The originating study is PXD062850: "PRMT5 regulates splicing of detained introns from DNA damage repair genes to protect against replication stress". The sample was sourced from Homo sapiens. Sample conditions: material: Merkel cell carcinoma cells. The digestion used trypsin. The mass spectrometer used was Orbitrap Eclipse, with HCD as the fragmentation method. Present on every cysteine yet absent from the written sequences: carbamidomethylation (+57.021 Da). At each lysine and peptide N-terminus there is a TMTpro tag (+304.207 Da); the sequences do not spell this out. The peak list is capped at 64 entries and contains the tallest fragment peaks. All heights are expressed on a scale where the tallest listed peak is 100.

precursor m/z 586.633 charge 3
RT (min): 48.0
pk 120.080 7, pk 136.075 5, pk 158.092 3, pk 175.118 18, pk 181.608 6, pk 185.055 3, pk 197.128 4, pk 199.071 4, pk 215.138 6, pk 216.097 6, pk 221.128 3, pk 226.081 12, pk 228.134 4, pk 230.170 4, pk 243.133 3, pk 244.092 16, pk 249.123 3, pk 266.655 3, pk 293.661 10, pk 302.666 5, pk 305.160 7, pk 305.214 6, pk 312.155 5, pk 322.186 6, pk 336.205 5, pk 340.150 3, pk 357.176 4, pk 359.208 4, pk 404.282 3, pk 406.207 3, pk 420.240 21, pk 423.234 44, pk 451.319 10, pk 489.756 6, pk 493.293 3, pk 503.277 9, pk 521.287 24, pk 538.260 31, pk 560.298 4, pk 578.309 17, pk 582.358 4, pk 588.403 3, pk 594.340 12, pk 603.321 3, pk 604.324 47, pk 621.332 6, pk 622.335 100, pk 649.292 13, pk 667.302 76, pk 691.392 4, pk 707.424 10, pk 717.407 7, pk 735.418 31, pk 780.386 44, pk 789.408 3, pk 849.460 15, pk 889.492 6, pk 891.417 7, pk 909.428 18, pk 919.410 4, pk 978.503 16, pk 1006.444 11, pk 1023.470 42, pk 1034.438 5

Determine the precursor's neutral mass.
1756.877 Da. Working: subtract the proton mass 1.00728 from the m/z, then multiply by 3.

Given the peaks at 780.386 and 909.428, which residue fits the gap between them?
The residue matching the gap of 129.042 is glutamate (E), residue mass 129.043.

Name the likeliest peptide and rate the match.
{"DTTINEIEDTFR": 0.99}

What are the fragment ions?
175.118  y1
322.186  y2
423.234  y3
538.260  y4
667.302  y5
780.386  y6
909.428  y7
1023.470  y8
420.240  b1
521.287  b2
622.335  b3
735.418  b4
849.460  b5
978.503  b6
158.092  y1-NH3
305.160  y2-NH3
406.207  y3-NH3
649.292  y5-H2O
891.417  y7-H2O
1006.444  y8-NH3
503.277  b2-H2O
604.324  b3-H2O
717.407  b4-H2O
493.293  a2
594.340  a3
707.424  a4
197.128  int. TI-H2O
215.138  int. TI
216.097  int. NE-CO
221.128  int. TF-CO
226.081  int. NE-H2O
228.134  int. IN
243.133  int. EI
244.092  int. NE
249.123  int. TF
357.176  int. INE
120.080  immonium F
305.214  cleaved tag